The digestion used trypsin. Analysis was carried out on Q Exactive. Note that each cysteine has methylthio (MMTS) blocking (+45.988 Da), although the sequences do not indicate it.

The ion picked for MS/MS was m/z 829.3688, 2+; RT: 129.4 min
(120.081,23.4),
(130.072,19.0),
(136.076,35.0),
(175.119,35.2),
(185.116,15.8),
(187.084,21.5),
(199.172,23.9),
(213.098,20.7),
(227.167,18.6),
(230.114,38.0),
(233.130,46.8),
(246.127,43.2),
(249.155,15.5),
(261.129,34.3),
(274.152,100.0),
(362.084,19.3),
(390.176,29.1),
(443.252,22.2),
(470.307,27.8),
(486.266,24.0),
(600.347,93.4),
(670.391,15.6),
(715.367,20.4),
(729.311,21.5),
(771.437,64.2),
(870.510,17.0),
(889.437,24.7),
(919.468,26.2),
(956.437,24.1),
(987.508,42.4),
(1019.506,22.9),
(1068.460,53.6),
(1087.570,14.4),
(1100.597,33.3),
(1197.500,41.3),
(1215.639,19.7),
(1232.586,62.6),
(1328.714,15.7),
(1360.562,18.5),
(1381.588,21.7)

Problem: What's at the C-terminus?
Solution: That is arginine (R).

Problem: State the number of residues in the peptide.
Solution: The peptide is 15 residues long.

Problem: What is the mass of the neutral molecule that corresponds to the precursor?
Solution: Result 1656.723 Da; calc: (m/z − 1.00728) × 2.

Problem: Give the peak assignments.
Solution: 175.119 is y1, 600.347 is y6, 715.367 is y7, 919.468 is y9, 1068.460 is y10, 1197.500 is y11, 1360.562 is y12, 729.311 is y13(2+), 486.266 is y5-NH3, 120.081 is imm(F), 136.076 is imm(Y)

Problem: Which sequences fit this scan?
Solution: {"LSPYECGFDPLGSAR": "99%"}
Probable co-eluting peptide: LISEILSESVVPDVR [z=2] - 443.252 is b4, 771.437 is y7, 987.508 is y9, 1100.597 is y10